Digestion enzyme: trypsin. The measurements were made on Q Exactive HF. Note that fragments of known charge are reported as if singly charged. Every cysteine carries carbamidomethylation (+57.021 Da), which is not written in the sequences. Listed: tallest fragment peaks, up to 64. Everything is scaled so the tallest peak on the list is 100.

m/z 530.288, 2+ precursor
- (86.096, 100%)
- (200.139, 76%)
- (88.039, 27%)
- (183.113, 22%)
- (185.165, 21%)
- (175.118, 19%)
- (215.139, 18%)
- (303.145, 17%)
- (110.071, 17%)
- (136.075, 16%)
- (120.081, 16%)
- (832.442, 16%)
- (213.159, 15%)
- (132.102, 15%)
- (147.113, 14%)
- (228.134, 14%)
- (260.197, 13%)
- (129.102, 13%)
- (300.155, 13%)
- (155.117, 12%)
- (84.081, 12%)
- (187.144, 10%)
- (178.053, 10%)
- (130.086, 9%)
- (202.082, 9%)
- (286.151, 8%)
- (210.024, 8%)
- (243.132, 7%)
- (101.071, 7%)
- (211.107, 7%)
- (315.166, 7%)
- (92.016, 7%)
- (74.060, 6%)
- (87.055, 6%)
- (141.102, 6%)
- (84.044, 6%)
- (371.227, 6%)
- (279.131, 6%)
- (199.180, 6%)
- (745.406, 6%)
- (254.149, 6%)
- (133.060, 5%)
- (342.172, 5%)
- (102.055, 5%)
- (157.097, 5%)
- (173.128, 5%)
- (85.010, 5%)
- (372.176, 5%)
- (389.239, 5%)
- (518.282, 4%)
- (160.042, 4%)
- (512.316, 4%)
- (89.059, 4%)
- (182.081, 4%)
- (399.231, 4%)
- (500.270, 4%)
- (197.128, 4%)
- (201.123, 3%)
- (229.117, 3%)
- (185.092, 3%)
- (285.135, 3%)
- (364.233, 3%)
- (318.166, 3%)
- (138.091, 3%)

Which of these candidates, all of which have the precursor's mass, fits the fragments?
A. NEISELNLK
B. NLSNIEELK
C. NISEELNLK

Which one? B, NLSNIEELK.

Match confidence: almost certain
Labelled peaks: 84.044 immonium E-H2O, 84.081 immonium K-NH3, 86.096 immonium L/I, 87.055 a1, 102.055 immonium E, 129.102 y1-H2O, 130.086 y1-NH3, 147.113 y1, 200.139 a2, 211.107 b2-NH3, 228.134 b2, 260.197 y2, 315.166 b3, 371.227 y3-H2O, 372.176 int IEE, 389.239 y3, 500.270 y4-H2O, 518.282 y4, 745.406 y6, 832.442 y7